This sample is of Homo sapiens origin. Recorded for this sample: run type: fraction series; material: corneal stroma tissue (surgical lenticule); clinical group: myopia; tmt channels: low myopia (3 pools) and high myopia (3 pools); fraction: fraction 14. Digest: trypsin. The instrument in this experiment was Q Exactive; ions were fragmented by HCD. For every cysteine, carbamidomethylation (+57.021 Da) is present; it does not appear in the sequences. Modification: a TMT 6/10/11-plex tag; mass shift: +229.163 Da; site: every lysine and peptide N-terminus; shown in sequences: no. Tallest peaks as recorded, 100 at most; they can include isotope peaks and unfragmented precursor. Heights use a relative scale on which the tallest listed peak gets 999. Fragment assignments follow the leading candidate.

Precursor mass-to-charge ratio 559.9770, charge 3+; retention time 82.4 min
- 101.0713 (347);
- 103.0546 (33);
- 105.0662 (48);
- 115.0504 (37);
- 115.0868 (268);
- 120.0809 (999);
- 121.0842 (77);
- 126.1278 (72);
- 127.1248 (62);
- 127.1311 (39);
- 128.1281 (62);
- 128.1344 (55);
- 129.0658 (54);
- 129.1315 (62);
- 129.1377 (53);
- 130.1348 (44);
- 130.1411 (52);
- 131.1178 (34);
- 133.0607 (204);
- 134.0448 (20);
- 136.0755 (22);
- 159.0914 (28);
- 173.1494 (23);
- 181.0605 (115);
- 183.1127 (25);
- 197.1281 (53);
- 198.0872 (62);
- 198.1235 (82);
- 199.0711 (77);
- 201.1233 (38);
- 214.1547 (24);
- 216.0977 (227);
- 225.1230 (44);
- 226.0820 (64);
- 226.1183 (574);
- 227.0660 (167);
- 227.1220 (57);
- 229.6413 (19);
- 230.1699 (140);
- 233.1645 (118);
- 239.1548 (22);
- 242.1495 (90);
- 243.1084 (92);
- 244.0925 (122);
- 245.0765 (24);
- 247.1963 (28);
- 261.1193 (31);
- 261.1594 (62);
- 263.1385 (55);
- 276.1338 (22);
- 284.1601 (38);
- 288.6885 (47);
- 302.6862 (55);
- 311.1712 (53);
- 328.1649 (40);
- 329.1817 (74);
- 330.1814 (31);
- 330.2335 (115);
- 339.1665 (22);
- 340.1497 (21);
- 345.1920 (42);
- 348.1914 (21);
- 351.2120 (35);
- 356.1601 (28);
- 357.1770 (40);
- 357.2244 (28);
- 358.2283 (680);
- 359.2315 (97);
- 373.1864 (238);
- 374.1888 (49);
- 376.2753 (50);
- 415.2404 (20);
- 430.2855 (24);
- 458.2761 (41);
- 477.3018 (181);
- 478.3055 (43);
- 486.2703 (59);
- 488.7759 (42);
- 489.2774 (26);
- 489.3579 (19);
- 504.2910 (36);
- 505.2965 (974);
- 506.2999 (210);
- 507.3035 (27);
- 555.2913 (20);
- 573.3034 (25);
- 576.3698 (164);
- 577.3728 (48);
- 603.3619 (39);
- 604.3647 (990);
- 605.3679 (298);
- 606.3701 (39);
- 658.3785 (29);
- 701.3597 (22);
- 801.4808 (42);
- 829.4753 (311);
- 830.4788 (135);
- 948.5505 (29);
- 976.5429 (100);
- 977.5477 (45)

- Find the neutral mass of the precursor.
  It is 1676.909 Da, since (m/z − 1.00728) × 3 gives that value.

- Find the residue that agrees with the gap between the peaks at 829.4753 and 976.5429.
  The residue matching the gap of 147.0676 is phenylalanine (F), residue mass 147.0684.

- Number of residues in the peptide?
  Number of residues: 12.

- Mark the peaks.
  133.0607 -> y1 +N; 261.1193 -> y2 +Q; 358.2283 -> b1 +Q; 505.2965 -> b2 +F; 604.3647 -> b3 +V; 829.4753 -> b5 +PQ; 976.5429 -> b6 +F; 115.0504 -> y1-H2O; 243.1084 -> y2-H2O; 244.0925 -> y2-NH3; 357.1770 -> y3-NH3; 330.2335 -> a1; 477.3018 -> a2; 576.3698 -> a3; 801.4808 -> a5; 948.5505 -> a6; 183.1127 -> internal IS-H2O; 197.1281 -> internal VP; 198.0872 -> internal SQ-H2O; 198.1235 -> internal PQ-CO; 201.1233 -> internal IS; 214.1547 -> internal QL-CO; 216.0977 -> internal SQ; 226.1183 -> internal PQ; 233.1645 -> internal FI-CO; 242.1495 -> internal QL; 261.1594 -> internal FI; 276.1338 -> internal QF; 311.1712 -> internal ISQ-H2O; 329.1817 -> internal ISQ; 330.1814 -> internal FIS-H2O; 348.1914 -> internal FIS; 373.1864 -> internal PQF; 486.2703 -> internal PQFI; 573.3034 -> internal PQFIS; 701.3597 -> internal PQFISQ; 101.0713 -> Imm-Q; 120.0809 -> Imm-F; 230.1699 -> tag ion; 126.1278 -> reporter; 127.1248 -> reporter; 127.1311 -> reporter; 128.1281 -> reporter; 128.1344 -> reporter; 129.1315 -> reporter; 129.1377 -> reporter; 130.1348 -> reporter; 130.1411 -> reporter; 121.0842 -> Imm-F 13C; 227.1220 -> internal PQ 13C; 359.2315 -> b1 13C; 374.1888 -> internal PQF 13C; 478.3055 -> a2 13C; 506.2999 -> b2 13C; 507.3035 -> b2 13C2; 577.3728 -> a3 13C; 605.3679 -> b3 13C; 606.3701 -> b3 13C2; 830.4788 -> b5 13C; 977.5477 -> b6 13C

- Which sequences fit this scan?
  QFVPQFISQLQN
Match confidence: very strong

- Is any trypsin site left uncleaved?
  Zero missed sites.

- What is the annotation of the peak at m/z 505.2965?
  Ion: b2. m/z: 505.2965. Corresponds to the first 2 residues (QF), charge 1+.

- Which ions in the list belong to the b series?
  b1, b2, b3, b5 and b6.